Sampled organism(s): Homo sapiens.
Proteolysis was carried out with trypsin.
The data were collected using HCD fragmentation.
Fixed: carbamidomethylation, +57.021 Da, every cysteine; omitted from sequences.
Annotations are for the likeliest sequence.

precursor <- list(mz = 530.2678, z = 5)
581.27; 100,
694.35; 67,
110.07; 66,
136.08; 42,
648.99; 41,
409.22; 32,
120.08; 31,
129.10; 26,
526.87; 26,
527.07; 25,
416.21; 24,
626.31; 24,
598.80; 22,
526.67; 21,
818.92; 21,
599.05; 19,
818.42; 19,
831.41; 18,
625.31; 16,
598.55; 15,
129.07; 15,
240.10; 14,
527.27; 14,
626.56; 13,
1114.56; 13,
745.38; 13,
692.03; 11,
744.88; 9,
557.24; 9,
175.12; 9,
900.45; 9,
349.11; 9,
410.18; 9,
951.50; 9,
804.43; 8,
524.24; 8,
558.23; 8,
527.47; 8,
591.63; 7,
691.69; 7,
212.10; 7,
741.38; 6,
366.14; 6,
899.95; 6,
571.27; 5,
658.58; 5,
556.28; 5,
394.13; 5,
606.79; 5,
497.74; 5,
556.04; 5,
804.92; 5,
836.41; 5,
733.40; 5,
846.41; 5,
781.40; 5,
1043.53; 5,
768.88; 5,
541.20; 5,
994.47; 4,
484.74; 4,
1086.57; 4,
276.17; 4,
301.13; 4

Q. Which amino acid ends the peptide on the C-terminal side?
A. R (arginine).

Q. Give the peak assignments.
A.
immonium H 110.07
immonium F 120.08
internal AG 129.07
immonium Y 136.08
y1 175.12
b2-NH3 240.10
internal FK 276.17
internal YH 301.13
y3 409.22
b4-H2O 410.18
y7++ 416.21
y8++ 497.74
y4 524.24
prec-H2O^5 526.67
prec-NH3^5 526.87
prec-NH3^5 13C 527.07
prec-NH3^5 13C2 527.27
prec-NH3^5 13C3 527.47
b5-H2O 557.24
b5-NH3 558.23
y9++ 571.27
y5 581.27
y15+++ 591.63
y10++ 606.79
y16+++ 625.31
y17+++ 648.99
y18+++ 691.69
y18+++ 13C 692.03
y6 694.35
b14-H2O++ 744.88
b14-NH3++ 745.38
b15-H2O++ 818.42
b15-NH3++ 818.92
y7 831.41
b16-H2O++ 899.95
b16-NH3++ 900.45
y8 994.47

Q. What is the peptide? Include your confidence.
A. QQGNFKATYRAGIAFYHLGDYAR
Probability correct: 0.99

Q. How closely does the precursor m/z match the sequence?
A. Against the calculated m/z of 530.2691, the error is -2.5 ppm.

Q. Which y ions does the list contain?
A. y1, y3, y4, y5, y6, y7, y8, y9, y10, y15, y16, y17 and y18.

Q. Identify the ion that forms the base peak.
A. What appears at m/z 581.27 is y5, namely the last 5 residues (GDYAR), charge 1+.